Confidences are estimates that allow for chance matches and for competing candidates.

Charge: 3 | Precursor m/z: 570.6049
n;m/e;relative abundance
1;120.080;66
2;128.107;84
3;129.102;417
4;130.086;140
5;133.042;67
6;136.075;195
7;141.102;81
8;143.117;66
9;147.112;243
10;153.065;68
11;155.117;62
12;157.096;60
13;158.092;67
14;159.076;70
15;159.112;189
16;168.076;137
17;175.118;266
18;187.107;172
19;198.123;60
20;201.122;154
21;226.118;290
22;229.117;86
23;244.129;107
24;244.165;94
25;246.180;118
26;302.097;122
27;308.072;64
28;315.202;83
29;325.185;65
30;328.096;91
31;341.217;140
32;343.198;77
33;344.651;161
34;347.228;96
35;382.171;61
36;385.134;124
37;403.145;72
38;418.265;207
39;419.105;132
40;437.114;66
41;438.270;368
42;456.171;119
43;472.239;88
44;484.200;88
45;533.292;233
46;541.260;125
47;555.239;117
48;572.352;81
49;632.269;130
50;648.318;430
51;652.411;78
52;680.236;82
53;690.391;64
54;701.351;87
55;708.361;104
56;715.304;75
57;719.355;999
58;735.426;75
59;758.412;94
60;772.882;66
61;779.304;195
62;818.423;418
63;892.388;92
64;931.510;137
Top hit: VSGVEC[Carbamidomethyl]M[Oxidation]IVAN[Deamidated]DATVK
Match confidence: 99%
Molecular formula: C70H120N18O27S2
Precursor mass error: -4.9 ppm
Backbone bonds with an ion: 14 of 15
Species: Mus musculus
Measured neutral mass: 1708.793 Da
Ion assignments: 129.102 [y1-18]; 130.086 [y1-17]; 133.042 [C(cam) immonium]; 147.112 [y1]; 157.096 [GV internal]; 159.112 [a2]; 187.107 [b2]; 201.122 [y4-17(2+)]; 226.118 [b3-18]; 229.117 [VE internal]; 244.129 [b3]; 246.180 [y2]; 302.097 [AN[Deamidated]D internal]; 308.072 [C[Carbamidomethyl]M[Oxidation] internal]; 315.202 [a4]; 325.185 [b4-18]; 343.198 [b4]; 347.228 [y3]; 403.145 [N[Deamidated]DAT internal]; 418.265 [y4]; 419.105 [EC[Carbamidomethyl]M[Oxidation]-18 internal]; 437.114 [EC[Carbamidomethyl]M[Oxidation] internal]; 472.239 [b5]; 533.292 [y5]; 632.269 [b6]; 648.318 [y6]; 701.351 [y7-18]; 715.304 [b7-64]; 719.355 [y7]; 779.304 [b7]; 818.423 [y8]; 892.388 [b8]; 931.510 [y9]

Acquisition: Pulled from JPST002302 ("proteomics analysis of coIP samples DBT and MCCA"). The sample derives from Mus musculus. Co-immunoprecipitation proteomics from mouse hearts to examine interaction partners of BCKDH complex component DBT and of MCCA in wild type versus mitolnc-deficient mice. Specific antibody pull-downs are compared with IgG control pull-downs, with three biological replicates per group, each analysed as several runs. Experimental condition: genotype: wild type; treatment: anti-MCCA antibody pull-down. Proteolysis: trypsin. The instrument was Q Exactive, and the fragmentation method was HCD.